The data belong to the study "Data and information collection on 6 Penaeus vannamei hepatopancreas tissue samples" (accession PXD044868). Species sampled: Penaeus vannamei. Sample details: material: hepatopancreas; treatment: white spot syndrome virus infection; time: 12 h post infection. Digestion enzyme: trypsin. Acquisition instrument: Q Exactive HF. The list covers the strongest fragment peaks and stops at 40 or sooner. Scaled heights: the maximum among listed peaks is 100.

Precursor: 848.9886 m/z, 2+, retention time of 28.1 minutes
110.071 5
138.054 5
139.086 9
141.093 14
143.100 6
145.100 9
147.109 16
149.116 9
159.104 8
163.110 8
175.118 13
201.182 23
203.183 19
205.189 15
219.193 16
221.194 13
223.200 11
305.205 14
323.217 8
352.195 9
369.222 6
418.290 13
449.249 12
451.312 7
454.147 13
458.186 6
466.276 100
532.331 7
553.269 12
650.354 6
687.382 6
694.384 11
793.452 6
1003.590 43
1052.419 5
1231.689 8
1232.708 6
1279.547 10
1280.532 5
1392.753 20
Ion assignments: 175.12 (y1); 369.22 (y3); 466.28 (y4); 793.45 (y7); 694.38 (b3); 1003.59 (b6); 1231.69 (b8); 352.20 (y3-17); 449.25 (y4-17)
Hits: {"C[Carbamidomethyl]TK[iTRAQ8plex]PIVVEPPPR": "very high, 99%"}
Modifications: carbamidomethylation on C1 and an iTRAQ 8-plex tag on K3; Chemical formula: C69[13C]7H129N20[15N]O20S; Precursor error: -1.3 ppm; Cleavages seen: 6 of 11; Species: Penaeus vannamei; Neutral mass: 1695.963 Da; Residues whose order the peaks leave open: C1-K3, P4-I5, V7-E8